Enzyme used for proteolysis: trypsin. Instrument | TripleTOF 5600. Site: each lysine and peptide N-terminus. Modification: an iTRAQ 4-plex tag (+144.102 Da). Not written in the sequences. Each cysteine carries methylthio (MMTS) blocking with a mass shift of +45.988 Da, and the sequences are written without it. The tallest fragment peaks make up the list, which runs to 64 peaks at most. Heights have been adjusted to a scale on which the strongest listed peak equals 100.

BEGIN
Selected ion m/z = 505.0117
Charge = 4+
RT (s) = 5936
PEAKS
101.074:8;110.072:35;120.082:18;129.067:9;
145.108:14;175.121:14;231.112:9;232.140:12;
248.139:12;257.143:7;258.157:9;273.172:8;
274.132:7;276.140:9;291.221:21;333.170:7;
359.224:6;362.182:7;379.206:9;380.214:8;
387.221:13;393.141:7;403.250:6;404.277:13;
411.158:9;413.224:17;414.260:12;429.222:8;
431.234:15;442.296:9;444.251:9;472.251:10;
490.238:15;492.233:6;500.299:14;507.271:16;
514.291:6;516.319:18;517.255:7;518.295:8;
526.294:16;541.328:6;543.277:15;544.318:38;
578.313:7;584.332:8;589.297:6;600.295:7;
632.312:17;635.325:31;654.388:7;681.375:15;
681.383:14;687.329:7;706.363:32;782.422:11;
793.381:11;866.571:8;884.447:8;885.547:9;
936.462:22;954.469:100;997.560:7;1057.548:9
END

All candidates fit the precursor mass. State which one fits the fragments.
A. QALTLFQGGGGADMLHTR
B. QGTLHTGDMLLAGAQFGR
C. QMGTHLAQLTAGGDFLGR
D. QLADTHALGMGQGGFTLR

B, i.e. QGTLHTGDMLLAGAQFGR. Matching b and y ions: 3 for A, 13 for B, 3 for C and 3 for D.

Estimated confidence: 99%
Annotated peaks: 110.072 imm. H, 120.082 imm. F, 129.067 int(AG), 145.108 tag ion, 175.121 y1, 232.140 y2, 273.172 b1, 362.182 y3-NH3, 379.206 y3, 403.250 a3, 413.224 b3-H2O, 431.234 b3, 490.238 y4-NH3, 507.271 y4, 544.318 b4, 578.313 y5, 635.325 y6, 681.383 b5, 706.363 y7, 782.422 b6, 884.447 b16-H2O^2+, 936.462 b8-H2O, 954.469 b8